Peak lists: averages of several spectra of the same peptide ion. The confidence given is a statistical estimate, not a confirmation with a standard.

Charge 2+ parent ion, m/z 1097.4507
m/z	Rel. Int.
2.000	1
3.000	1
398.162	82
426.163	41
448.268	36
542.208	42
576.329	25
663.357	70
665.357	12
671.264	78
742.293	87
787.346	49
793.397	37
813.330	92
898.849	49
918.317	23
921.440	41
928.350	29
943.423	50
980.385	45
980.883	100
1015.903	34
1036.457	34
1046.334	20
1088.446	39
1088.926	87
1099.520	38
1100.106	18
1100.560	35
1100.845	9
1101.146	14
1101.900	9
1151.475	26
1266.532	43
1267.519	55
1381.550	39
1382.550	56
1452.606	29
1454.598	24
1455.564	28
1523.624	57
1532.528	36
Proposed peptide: YAYSGEAADDDDEESQSLTK, 99%
Mods: none | Monoisotopic mass: 2192.8869 Da | Bonds covered: 14 of 19 | Residues the ladder does not order: S4-G5, S17-K20
Assignments:
980.88: y_18²⁺ iso1
813.33: b_8
1088.93: parent-NH3²⁺
742.29: b_7
398.16: b_3
671.26: b_6
663.36: y_6
1523.62: y_14
1382.55: y_12 iso1
1267.52: y_11 iso1
898.85: y_17²⁺
980.39: y_18²⁺
1266.53: y_11
542.21: b_5
921.44: y_8
1381.55: y_12
1088.45: parent-H2O²⁺
448.27: y_4
1015.90: y_19²⁺
1036.46: y_9
1452.61: y_13
928.35: b_9
1151.48: y_10
576.33: y_5

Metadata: Organism of origin: Zea mays. These are CID spectra.